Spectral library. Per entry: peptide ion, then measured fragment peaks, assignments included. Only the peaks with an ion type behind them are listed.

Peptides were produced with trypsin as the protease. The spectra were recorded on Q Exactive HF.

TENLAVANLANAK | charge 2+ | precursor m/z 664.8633
129.102[999][y(1)-H2O] 130.086[151][y(1)-NH3] 147.113[327][y(1)] 186.087[184][int(AN)] 200.140[390][y(2)-H2O]
203.103[675][a(2)] 213.087[108][b(2)-H2O] 218.150[167][y(2)] 226.082[96][int(EN-H2O)] 228.134[344][int(NL)]
231.097[881][b(2)] 244.093[139][int(EN)] 285.155[116][int(VAN)] 299.172[370][int(NLA)] 315.167[135][y(3)-NH3]
332.193[369][y(3)] 345.139[639][b(3)] 370.208[84][int(ANLA)] 403.231[355][y(4)] 430.231[102][a(4)]
458.225[136][b(4)] 516.310[150][y(5)] 630.352[215][y(6)] 701.397[407][y(7)] 800.456[390][y(8)]
871.500[438][y(9)]
P(correct): 99%

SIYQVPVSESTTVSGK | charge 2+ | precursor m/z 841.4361
129.102[665][y(1)-H2O] 136.076[999][Imm-Y] 147.113[74][y(1)] 169.133[134][int(VP-CO)] 173.128[455][a(2)]
197.129[144][int(VP)] 200.139[71][int(QV-CO)] 201.124[330][b(2)] 228.135[81][int(QV)] 284.161[67][int(PVS)]
291.167[131][y(3)] 292.129[995][int(YQ)] 346.178[134][b(3)-H2O] 364.188[147][b(3)] 413.204[155][int(PVSE)]
492.246[143][b(4)] 500.236[78][int(PVSES)] 679.365[112][y(7)] 877.421[70][y(9)-H2O] 895.438[149][y(9)]
994.508[85][y(10)] 1073.539[82][y(11)-H2O] 1091.560[676][y(11)] 1190.619[116][y(12)]
P(correct): 99%

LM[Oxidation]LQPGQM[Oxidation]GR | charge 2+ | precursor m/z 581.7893
158.092[98][y(1)-NH3] 175.119[466][y(1)] 197.129[194][b(2)-CH4SO] 232.141[66][y(2)] 233.132[87][a(2)]
261.127[648][b(2)] 310.211[86][b(3)-CH4SO] 374.211[187][b(3)] 500.255[134][y(5)-CH4SO] 597.310[999][y(6)-CH4SO]
661.308[335][y(6)] 725.366[82][y(7)-CH4SO] 838.453[380][y(8)-CH4SO] 902.442[109][y(8)]
P(correct): 95%